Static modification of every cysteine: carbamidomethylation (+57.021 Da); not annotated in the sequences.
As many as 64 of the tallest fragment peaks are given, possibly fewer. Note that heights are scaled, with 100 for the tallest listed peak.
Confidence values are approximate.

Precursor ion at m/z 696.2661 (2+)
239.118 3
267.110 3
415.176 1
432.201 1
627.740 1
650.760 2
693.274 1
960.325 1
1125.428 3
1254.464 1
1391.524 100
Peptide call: HESCGQCTPCR
Assignment confidence: 0.90
Modifications: only the fixed ones; Molecular formula: C51H82N20O20S3; Theoretical neutral mass: 1390.5176 Da; Matched intensity: 99%; Protein match: NADH-quinone oxidoreductase subunit F (nuoF, A0A0H3C9B9); Species: Caulobacter vibrioides; Precursor neutral mass: 1390.518 Da
Fragment ions:
239.118 3 a2
267.110 3 b2
415.176 1 y3-NH3
432.201 1 y3
627.740 1 y10 2+
650.760 2 ?
693.274 1 y5
960.325 1 b8
1125.428 3 y9
1254.464 1 y10
1391.524 100 prec

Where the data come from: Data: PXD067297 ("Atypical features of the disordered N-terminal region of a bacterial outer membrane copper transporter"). Taxon: Caulobacter vibrioides NA1000. The sample: strain: NA1000; medium: PYE. Protease for the digest: trypsin. MS used: timsTOF Pro.